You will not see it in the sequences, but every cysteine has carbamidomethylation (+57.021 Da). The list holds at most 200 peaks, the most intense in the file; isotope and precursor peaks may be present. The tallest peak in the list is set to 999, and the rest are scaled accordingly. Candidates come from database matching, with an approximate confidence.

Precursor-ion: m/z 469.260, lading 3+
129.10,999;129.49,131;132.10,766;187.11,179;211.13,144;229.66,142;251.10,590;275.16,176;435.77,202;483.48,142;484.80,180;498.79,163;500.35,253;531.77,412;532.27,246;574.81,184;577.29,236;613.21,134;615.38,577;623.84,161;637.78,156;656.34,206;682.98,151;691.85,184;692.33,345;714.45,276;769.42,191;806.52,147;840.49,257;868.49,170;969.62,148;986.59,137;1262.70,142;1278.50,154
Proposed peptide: DYKGLDVDRLVI, probability 0.99
Mods: none | Matched intensity: 43% | Cleavages seen: 6 of 11 | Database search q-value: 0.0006 | Taxon: Trichoplusia ni | Observed mass: 1404.758 Da | Order not shown by the fragments: D1-L5, L10-V11
Peak annotations: 132.10 y1; 500.35 y4; 615.38 y5; 714.45 y6; 577.29 b5; 692.33 b6; 531.77 b9++; 251.10 a2; 532.27 b9++ 13C

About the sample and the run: Material from Trichoplusia ni was analysed. Sample conditions: strain: High Five cells; material: purified recombinant human UBR4/KCMF1/CALM1 complex with copurified insect proteins; extract: HisTrap affinity and size-exclusion purification. Digested with Asp-N. Spectra were acquired by HCD fragmentation; the instrument was Orbitrap Exploris 480.